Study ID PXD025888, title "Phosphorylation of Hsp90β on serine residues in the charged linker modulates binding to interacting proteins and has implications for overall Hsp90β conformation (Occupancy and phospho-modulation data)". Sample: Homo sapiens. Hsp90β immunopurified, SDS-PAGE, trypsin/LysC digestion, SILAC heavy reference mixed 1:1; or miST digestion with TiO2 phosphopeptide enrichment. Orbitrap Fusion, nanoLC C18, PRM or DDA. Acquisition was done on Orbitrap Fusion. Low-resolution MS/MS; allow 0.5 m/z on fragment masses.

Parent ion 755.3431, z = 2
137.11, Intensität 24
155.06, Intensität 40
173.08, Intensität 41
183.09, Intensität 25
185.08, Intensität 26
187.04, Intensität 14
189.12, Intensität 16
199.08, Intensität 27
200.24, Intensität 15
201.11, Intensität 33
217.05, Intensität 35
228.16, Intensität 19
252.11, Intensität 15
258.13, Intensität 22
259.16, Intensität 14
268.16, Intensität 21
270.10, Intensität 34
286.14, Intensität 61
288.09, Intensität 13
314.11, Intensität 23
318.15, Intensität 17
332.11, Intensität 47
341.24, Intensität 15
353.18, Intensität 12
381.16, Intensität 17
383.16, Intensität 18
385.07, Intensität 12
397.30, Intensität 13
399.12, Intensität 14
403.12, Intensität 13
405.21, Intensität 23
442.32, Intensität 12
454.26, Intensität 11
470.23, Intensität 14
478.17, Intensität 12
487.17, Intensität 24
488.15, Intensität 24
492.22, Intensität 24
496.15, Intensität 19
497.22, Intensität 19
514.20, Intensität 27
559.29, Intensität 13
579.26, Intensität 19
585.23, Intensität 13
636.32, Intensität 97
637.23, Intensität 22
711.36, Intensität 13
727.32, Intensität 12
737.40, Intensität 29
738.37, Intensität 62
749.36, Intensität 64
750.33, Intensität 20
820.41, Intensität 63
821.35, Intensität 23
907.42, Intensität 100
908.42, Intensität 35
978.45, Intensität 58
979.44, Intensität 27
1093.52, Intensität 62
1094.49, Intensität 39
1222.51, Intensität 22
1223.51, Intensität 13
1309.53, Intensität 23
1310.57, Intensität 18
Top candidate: EASEDASALGSSSYK(+8.01) - near certain
Molecular formula: C55[13C]6H96N14[15N]2O28
Theoretical neutral mass: 1508.6722 Da
Share of listed intensity explained: 60%
Bonds covered: 13 of 14
Source protein: Probable RNA-binding protein 19 (RBM19, Q9Y4C8)
Residues: 483-497
Organism: Homo sapiens
Measured neutral mass: 1508.672 Da
Order not shown by the fragments: E1-A2
Ion assignments: 137.11 y1-H2O; 155.06 y1; 173.08 a2; 183.09 b2-H2O; 201.11 b2; 270.10 b3-H2O; 288.09 b3; 318.15 y2; 399.12 b4-H2O; 405.21 y3; 454.26 y9++; 492.22 y4; 514.20 b5-H2O; 579.26 y5; 585.23 b6-H2O; 636.32 y6; 637.23 y6 iso1; 749.36 y7; 750.33 y7 iso1; 820.41 y8; 821.35 y8 iso1; 907.42 y9; 908.42 y9 iso1; 978.45 y10; 979.44 y10 iso1; 1093.52 y11; 1094.49 y11 iso1; 1222.51 y12; 1223.51 y12 iso1; 1309.53 y13; 1310.57 y13 iso1